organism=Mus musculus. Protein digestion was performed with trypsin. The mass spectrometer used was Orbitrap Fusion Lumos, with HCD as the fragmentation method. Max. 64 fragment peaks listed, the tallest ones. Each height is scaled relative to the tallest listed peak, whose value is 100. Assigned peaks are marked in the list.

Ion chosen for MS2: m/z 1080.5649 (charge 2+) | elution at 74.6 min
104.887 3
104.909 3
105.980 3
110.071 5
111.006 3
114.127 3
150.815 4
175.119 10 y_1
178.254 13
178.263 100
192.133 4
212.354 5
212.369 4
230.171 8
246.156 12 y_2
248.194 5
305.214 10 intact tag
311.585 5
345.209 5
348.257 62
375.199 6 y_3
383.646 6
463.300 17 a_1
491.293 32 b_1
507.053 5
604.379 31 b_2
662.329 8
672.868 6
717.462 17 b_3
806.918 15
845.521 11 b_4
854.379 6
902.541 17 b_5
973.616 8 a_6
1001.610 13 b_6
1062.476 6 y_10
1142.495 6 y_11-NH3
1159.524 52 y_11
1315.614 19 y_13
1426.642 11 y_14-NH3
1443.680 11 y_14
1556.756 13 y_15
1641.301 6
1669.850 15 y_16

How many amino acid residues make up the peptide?
Peptide length = 17 residues.

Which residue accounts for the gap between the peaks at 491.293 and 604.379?
Difference 113.086, in line with leucine or isoleucine (L/I) (residue mass 113.084).

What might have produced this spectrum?
[TMTpro]-WLLQGVPAGTAEEEEAR
Match confidence: very high
Alternative assignments: none close

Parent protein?
PALM2-AKAP2 fusion protein (Pakap, O54931), residues 50 to 66.